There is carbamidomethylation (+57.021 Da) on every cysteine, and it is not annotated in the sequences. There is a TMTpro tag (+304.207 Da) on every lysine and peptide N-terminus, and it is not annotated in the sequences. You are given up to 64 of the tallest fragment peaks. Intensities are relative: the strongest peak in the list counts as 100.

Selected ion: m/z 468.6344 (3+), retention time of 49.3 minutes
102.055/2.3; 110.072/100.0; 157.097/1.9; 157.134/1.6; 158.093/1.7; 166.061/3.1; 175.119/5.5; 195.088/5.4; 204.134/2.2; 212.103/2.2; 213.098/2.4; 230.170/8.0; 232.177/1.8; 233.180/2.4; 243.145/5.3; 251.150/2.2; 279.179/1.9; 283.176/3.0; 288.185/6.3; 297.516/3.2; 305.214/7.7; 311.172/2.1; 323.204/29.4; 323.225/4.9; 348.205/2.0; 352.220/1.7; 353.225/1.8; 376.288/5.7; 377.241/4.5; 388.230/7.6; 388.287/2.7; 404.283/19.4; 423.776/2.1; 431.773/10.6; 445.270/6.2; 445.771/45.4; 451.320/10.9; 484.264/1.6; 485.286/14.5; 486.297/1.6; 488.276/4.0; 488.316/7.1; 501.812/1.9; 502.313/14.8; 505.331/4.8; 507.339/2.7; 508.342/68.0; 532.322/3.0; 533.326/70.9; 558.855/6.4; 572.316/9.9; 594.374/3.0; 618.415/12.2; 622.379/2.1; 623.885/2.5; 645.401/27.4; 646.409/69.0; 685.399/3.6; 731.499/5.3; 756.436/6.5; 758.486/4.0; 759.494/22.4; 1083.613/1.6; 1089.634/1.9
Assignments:
451.320	y1 +K
508.342	y2 +G
645.401	y3 +H
323.204	y3^2+
758.486	y4 +I
404.283	b1 +V
533.326	b2 +E
646.409	b3 +L
759.494	b4 +I
376.288	a1
505.331	a2
618.415	a3
731.499	a4
195.088	int HG
251.150	int IH
102.055	E immonium
110.072	H immonium
305.214	tag ion
Shortlist:
1) VELIHGK: almost certain
PTMs: only the fixed ones
Elemental formula: C52[13C]14H112N12[15N]4O16
Precursor error: +1.5 ppm
Matched intensity: 67%
Bonds covered: 6 of 6
Protein: Cytoskeleton-associated protein 5 (CKAP5, Q14008)
Neutral mass: 1402.881 Da
Residues the ladder does not order: none

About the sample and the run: Cells lysed in strong lysis buffer, trypsin digestion, TMT labelling, glycopeptide enrichment with phenylboronic acid beads (glyco proteome), off-line pre-fractionation, nano-LC-MS/MS on Orbitrap (Q Exactive Plus / Exploris 480). The sample: organism: Homo sapiens; influenza A virus; strain: A549; material: cells; fraction: F14. The enzyme used for digestion was trypsin. The technique used to fragment the peptides was HCD.